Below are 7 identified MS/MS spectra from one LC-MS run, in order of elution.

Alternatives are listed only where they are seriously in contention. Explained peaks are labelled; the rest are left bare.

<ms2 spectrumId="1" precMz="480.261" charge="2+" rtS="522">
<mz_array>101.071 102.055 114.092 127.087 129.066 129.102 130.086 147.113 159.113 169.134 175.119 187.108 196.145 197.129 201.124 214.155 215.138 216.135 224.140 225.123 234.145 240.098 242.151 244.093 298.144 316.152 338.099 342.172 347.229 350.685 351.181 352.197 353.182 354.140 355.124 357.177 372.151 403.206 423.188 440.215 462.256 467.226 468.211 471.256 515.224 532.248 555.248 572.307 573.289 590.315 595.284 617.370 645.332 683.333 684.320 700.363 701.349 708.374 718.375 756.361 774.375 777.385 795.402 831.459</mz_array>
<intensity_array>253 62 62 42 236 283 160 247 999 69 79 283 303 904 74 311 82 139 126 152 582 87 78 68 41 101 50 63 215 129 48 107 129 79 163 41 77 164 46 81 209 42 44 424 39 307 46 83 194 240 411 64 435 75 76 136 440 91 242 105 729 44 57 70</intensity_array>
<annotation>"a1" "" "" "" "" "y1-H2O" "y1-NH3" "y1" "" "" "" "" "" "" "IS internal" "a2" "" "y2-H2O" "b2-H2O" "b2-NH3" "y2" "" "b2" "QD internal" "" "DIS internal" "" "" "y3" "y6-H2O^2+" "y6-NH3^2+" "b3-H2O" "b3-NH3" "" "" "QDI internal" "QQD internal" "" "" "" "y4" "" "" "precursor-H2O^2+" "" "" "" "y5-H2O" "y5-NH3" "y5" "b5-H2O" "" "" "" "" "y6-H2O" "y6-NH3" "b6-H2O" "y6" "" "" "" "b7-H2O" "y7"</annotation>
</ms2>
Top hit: QIQQDISK (0.99)

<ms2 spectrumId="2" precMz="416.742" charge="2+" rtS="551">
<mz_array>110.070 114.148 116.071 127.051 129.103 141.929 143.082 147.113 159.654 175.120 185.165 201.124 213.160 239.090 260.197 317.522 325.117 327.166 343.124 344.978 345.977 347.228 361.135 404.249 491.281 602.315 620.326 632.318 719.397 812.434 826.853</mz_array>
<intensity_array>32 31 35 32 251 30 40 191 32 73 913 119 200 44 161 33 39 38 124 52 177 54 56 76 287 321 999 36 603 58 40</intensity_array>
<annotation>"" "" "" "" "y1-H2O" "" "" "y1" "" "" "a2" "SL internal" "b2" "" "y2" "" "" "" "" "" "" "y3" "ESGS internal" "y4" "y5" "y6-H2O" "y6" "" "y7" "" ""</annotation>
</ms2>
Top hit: IVESGSLK (0.99)

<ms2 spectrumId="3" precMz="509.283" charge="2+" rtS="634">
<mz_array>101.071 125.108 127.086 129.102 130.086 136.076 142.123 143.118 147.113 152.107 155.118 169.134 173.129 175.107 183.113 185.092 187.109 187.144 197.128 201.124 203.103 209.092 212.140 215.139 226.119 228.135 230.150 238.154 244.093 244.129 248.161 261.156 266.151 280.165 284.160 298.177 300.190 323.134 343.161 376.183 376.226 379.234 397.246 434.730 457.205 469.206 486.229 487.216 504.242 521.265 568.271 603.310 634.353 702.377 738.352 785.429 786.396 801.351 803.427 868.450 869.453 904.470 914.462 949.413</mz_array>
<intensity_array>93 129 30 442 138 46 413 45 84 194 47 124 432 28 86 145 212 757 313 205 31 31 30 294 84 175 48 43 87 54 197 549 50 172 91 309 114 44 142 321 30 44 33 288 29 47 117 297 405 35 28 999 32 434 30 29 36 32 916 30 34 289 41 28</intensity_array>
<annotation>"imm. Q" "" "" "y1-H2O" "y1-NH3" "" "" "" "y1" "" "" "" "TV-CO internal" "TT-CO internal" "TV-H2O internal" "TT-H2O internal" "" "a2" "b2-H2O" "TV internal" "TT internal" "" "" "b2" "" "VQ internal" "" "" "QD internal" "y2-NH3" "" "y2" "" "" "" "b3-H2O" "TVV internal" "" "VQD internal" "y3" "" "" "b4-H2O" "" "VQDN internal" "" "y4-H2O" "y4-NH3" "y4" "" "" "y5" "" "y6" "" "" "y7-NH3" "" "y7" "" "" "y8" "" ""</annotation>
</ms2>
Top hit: LTTVVQDNK (0.99)

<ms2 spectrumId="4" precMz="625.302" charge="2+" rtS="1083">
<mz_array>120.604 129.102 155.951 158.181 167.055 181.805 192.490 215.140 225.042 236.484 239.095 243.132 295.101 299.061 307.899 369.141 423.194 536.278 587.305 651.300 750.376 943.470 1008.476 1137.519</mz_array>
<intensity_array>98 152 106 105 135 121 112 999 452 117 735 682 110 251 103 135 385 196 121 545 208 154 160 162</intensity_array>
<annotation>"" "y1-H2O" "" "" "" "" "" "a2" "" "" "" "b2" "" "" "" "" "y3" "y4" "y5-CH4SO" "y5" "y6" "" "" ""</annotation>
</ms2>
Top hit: IEEQVDIM[+15.9949]EK (0.99)

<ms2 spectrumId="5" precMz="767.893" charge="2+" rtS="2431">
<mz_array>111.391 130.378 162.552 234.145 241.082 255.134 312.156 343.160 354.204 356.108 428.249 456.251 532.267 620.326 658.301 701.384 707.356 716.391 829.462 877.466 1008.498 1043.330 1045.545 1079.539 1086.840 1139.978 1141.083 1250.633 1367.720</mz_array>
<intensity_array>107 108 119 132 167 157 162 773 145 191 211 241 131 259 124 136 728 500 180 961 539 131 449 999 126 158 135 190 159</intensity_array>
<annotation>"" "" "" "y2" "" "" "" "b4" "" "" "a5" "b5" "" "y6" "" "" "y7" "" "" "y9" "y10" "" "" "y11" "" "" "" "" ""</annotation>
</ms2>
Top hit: ADVGIAMGISGTEVSK (0.90)

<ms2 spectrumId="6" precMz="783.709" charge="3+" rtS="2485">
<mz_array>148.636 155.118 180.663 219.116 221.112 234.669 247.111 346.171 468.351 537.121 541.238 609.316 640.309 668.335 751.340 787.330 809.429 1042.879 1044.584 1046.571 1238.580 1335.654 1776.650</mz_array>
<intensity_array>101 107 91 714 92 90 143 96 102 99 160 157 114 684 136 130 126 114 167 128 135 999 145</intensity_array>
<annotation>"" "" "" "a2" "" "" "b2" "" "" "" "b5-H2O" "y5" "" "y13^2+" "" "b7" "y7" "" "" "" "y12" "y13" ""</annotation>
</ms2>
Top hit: M[+15.9949]VPNTNNVQPGGNNSSLSFLDK (0.90)

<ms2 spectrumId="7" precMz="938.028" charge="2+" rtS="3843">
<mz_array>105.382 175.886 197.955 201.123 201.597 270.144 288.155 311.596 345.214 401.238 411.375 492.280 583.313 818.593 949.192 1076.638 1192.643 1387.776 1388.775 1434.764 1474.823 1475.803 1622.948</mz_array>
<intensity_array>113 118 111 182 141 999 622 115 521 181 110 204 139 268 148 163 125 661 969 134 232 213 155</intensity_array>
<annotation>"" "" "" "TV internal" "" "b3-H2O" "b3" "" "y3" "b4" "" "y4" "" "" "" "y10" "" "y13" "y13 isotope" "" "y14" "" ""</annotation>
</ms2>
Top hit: STVISPVDGTITIVFPTK (0.90)

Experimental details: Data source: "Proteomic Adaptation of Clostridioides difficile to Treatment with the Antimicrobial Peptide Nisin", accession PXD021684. The material is from Clostridioides difficile 630. Sonication lysis, membrane enrichment by ultracentrifugation with high-salt/carbonate washes, cytosolic supernatant; SDS-PAGE, lanes cut into slices, in-gel trypsin digestion; nanoLC C18 80 min gradient; cytosol on LTQ Orbitrap XL top5, membrane on Q Exactive top10. Experimental condition: strain: 630Δerm; genotype: wild type; material: cells; medium: brain heart infusion; treatment: none (control, before nisin); time: 0 min; extract: membrane fraction; method: Q Exactive, top10 DDA. Proteolysis was carried out with trypsin. Which fragmentation method? HCD.